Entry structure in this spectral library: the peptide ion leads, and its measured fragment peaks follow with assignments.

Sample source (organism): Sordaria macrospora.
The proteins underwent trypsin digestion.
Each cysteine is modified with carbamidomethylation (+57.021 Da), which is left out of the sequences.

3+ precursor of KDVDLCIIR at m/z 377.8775
84.081 22 immonium K-NH3
86.097 100 immonium L/I
87.056 5
88.022 7
88.039 3 immonium D
90.001 3
110.072 3
115.050 5
116.016 24
116.071 2
129.102 9
133.043 47 immonium C(cam)
156.076 2
158.093 4 y1-NH3
160.095 2
175.119 46 y1
183.113 2
197.164 1
199.107 4
199.180 7 internal II-CO
201.124 2
201.147 1 y3 2+
215.103 2 internal DV
226.119 4 b2-H2O
227.174 4 internal II
235.119 10
244.130 10 b2
246.125 12 internal LC-CO
263.157 3
269.161 10
274.120 8 internal LC
281.163 3 y4 2+
288.203 61 y2
301.785 2
311.218 4
317.175 6
325.185 4 b3-H2O
330.129 5 internal DVD
343.197 13 b3
357.212 3
359.157 5
366.212 11
373.168 1
384.261 3 y3-NH3
401.286 99 y3
412.217 8
440.214 9 b4-H2O
441.200 5 b4-NH3
443.211 1 internal DVDL
453.200 2
456.283 1
458.224 59 b4
472.239 2
541.343 13
543.313 5 a5
544.289 7 y4-NH3
553.298 7 b5-H2O
561.316 52 y4
570.323 6
571.307 26 b5
588.335 15
640.328 4
731.338 6 b6
733.427 16
Match probability: 0.99